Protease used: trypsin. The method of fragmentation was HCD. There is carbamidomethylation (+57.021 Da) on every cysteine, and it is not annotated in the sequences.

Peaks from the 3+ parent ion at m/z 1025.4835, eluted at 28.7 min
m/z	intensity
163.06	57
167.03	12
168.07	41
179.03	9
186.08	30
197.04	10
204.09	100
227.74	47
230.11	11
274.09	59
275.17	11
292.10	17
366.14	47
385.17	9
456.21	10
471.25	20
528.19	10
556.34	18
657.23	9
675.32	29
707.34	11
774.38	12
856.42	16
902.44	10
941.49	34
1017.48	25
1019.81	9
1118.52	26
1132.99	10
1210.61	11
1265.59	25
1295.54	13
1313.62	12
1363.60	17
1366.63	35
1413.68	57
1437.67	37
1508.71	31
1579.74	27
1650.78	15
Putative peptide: ATQSPSVSSSSSGAEPSTLGGGGGSPGACPALGAK
Chance of being right: 0.60
Also possible: -
Precursor neutral mass: 3073.429 Da
Peak labels: 275.17: y3, 471.25: y10²⁺, 556.34: y6, 856.42: y20²⁺, 941.49: y10, 1019.81: precursor-NH3³⁺, 1313.62: y16, 1363.60: b15